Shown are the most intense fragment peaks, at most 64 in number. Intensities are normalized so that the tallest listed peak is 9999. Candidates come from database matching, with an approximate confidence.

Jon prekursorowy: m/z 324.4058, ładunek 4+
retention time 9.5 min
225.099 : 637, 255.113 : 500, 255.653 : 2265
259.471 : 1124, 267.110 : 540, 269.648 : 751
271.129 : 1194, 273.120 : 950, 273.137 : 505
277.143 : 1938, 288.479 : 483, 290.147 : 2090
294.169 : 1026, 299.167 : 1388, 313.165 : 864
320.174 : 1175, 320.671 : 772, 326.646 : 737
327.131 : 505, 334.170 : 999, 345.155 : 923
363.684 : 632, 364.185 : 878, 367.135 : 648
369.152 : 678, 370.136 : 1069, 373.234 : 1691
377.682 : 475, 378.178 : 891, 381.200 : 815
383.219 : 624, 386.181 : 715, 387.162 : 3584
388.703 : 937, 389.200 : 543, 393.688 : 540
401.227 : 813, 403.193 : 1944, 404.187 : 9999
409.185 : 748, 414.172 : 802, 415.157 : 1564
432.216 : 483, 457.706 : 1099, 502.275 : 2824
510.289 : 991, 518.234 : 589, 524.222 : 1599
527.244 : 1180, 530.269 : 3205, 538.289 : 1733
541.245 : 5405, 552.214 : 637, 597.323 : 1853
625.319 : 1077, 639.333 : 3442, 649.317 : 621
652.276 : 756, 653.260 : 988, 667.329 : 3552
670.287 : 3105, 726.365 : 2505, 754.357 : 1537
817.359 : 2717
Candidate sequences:
1) SHRPFEHNDR [0.99]
Mods: none
Theoretical neutral mass: 1293.5963 Da
Error: -1.7 ppm
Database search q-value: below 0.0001
Observed mass: 1293.594 Da
Order not fixed by the main ion series: D9-R10
Ion assignments:
290.147 → y2
404.187 → y3
541.245 → y4
271.129 → y4^2
670.287 → y5
817.359 → y6
409.185 → y6^2
273.120 → y6^3
457.706 → y7^2
403.193 → y9^3
225.099 → b2
381.200 → b3
625.319 → b5
313.165 → b5^2
754.357 → b6
377.682 → b6^2
386.181 → y3-18
387.162 → y3-17
524.222 → y4-17
652.276 → y5-18
653.260 → y5-17
326.646 → y5-18^2
327.131 → y5-17^2
527.244 → y8-17^2
597.323 → a5
726.365 → a6
267.110 → int EH
367.135 → int HND
401.227 → int RPF
414.172 → int FEH
530.269 → int RPFE
538.289 → int HRPF

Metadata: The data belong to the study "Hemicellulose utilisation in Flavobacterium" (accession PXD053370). The sample under study is from Flavobacterium sp. F52. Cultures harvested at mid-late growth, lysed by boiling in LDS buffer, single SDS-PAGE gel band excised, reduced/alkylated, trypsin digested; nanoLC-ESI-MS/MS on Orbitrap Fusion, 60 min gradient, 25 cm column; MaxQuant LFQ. The sample: strain: DSM2064 (UW101); material: whole cells; medium: minimal A medium with xyloglucan. The sample was digested using trypsin. The data come from Orbitrap Fusion.